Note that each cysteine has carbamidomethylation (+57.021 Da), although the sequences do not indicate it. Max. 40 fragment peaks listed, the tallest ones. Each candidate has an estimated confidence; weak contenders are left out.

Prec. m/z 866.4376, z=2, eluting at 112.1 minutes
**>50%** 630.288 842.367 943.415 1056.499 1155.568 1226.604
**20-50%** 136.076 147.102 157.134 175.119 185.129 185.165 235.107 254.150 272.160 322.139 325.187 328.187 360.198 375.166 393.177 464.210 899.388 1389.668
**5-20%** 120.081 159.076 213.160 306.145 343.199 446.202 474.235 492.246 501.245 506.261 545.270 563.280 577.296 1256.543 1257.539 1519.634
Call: AISAYAVLTPDEYYR (99%)
Mods: none
Elemental formula: C80H118N18O25
Calculated monoisotopic mass: 1730.8516 Da
Precursor mass error: +5.2 ppm
Matched intensity: 77%
Bonds covered: 11 of 14
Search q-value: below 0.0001
Organism: Chlamydomonas reinhardtii
Fragment ions: immonium Y 136.076, a2 157.134, int. SA 159.076, y1 175.119, b2 185.129, int. VL-28 185.165, int. VL 213.160, int. AY 235.107, b3-18 254.150, b3 272.160, int. AYA 306.145, int. SAY 322.139, b4-18 325.187, b4 343.199, int. SAYA 393.177, y3 501.245, b5 506.261, b6 577.296, y4 630.288, y6 842.367, y7 943.415, y8 1056.499, y9 1155.568, y10 1226.604, y11 1389.668

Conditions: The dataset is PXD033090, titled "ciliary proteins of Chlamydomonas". In terms of species, the sample is from Chlamydomonas reinhardtii. Sample conditions: strain: 21gr (CC-1690, mt+); genotype: wild type; material: cilia. Proteins were proteolysed with trypsin. For these measurements the instrument was Q Exactive HF and fragmentation was done by HCD.